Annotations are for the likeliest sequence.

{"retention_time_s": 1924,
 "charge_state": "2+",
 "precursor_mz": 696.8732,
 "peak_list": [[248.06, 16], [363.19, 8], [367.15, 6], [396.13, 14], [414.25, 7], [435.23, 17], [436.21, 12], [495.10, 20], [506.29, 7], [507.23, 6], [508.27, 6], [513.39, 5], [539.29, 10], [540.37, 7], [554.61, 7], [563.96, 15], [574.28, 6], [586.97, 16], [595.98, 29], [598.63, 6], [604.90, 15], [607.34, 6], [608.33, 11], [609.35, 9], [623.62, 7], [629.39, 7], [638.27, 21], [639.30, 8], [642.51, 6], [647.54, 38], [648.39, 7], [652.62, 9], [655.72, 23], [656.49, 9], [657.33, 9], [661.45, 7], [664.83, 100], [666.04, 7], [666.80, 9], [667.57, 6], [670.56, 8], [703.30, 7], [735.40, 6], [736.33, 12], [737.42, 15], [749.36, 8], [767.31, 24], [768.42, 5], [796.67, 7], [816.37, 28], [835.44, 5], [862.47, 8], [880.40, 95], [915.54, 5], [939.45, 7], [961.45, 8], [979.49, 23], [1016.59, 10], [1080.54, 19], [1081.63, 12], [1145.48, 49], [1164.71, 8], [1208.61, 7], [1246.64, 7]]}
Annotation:
y2	248.06
y3	363.19
y5	638.27
y6	767.31
y7	880.40
y8	979.49
y9	1080.54
y10	1208.61
y10++	604.90
y11++	661.45
b4	414.25
b5	513.39
b10	1145.48
b11	1246.64
y6-H2O	749.36
y7-H2O	862.47
y8-H2O	961.45
y10-H2O++	595.98
b4-H2O	396.13
b5-H2O	495.10
b6-H2O	608.33
b7-H2O	737.42
y5 M+1	639.30
y6 M+1	768.42
y9 M+1	1081.63
Best hit: ALQTVIEM[Oxidation]KDTK
Match confidence: confident
Formula: C59H105N15O21S
Monoisotopic mass: 1391.7330 Da
Explained intensity: 48%
Order not shown by the fragments: M8-K9

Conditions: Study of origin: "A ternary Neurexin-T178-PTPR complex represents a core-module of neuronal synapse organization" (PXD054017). Species listed for the study: Mus musculus and Rattus norvegicus. Experimental condition: material: brain membrane fraction; treatment: affinity purification with anti-NRX1A; method: Orbitrap Elite, CID top10. The protein sample was treated with trypsin for digestion. Ion dissociation was performed by CID. Fragment masses are of low resolution, good to about 0.5 m/z.